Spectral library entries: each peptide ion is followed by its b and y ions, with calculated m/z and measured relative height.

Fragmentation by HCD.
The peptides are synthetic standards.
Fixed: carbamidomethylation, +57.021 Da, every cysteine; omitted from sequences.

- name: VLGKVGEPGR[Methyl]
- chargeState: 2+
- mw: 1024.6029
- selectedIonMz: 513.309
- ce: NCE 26
mass int annotation
189.135 3 y1
213.160 15 b2
270.181 4 b3
343.209 28 y3
378.722 16 y7++
398.276 19 b4
407.233 100 y8++
463.775 40 y9++
472.251 7 y4
497.345 35 b5
529.273 85 y5
554.366 3 b6
628.341 82 y6
683.409 12 b7
756.436 6 y7
813.458 47 y8

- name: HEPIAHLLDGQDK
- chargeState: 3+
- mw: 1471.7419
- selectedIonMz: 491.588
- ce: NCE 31
mass int annotation
147.113 18 y1
262.140 20 y2
267.109 96 b2
343.174 100 b6++
390.198 1 y3
399.716 26 b7++
447.220 41 y4
456.259 5 b8++
463.241 21 y8++
477.246 8 b4
498.759 15 y9++
513.772 10 b9++
542.283 4 b10++
548.283 76 b5
555.301 6 y10++
562.247 38 y5
603.828 60 y11++
606.312 3 b11++
663.826 4 b12++
668.349 4 y12++
675.331 73 y6
685.342 20 b6
788.415 50 y7
798.426 3 b7
925.474 13 y8
996.511 14 y9
1109.595 3 y10

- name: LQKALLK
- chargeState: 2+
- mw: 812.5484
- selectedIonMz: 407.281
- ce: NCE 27
mass int annotation
147.113 33 y1
242.150 38 b2
260.197 15 y2
286.710 1 y5++
350.739 13 y6++
370.245 2 b3
373.281 8 y3
441.282 7 b4
444.318 29 y4
554.366 16 b5
572.413 100 y5
667.450 11 b6
700.472 28 y6

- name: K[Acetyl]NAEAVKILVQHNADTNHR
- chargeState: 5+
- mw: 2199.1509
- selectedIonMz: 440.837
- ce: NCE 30
mass int annotation
143.081 4 b2++
156.593 16 y2++
175.119 56 y1
264.138 47 y4++
285.156 49 b2
312.178 47 y2
322.150 23 y8+++
356.193 46 b3
357.170 19 y6++
414.191 29 y7++
426.221 31 y3
435.553 18 y11+++
448.764 16 b8++
482.721 100 y8++
485.235 32 b4
515.946 29 y13+++
527.268 50 y4
546.750 18 y9++
548.969 6 y14+++
556.273 36 b5
558.637 6 b15+++
572.648 22 y15+++
592.320 6 b16+++
596.284 57 y10++
615.662 16 y16+++
639.341 8 y17+++
642.295 42 y5
652.826 100 y11++
655.341 20 b6
709.368 61 y12++
713.333 43 y6
773.416 22 y13++
827.375 69 y7
896.520 9 b8
964.434 18 y8
1092.493 5 y9

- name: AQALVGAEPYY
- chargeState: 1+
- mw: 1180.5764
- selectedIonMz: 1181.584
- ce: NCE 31
mass int annotation
182.081 4 y1
200.103 49 b2
271.140 100 b3
345.145 36 y2
384.224 37 b4
442.197 56 y3
483.293 11 b5
540.314 5 b6
571.240 3 y4
611.351 6 b7
740.394 5 b8

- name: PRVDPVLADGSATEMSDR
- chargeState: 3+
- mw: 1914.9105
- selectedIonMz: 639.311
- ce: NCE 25
mass int annotation
175.119 5 y1
234.632 2 b4++
283.158 7 b5++
290.146 3 y2
332.692 12 b6++
369.658 7 y6++
377.178 9 y3
389.235 44 b7++
405.177 1 y7++
424.753 13 b8++
448.693 3 y8++
468.257 15 b4
482.267 2 b9++
508.218 19 y4
510.777 6 b10++
534.717 15 y10++
554.293 10 b11++
565.309 15 b5
570.235 35 y11++
589.812 1 b12++
626.777 9 y12++
637.261 24 y5
640.336 3 b13++
664.378 100 b6
704.857 2 b14++
724.838 1 y14++
738.309 41 y6
777.462 66 b7
809.346 27 y7
848.499 35 b8
871.407 1 b17++
896.378 23 y8
953.399 12 y9
963.526 3 b9
1020.547 5 b10
1068.426 61 y10
1107.579 2 b11
1139.463 38 y11
1178.616 2 b12
1252.547 5 y12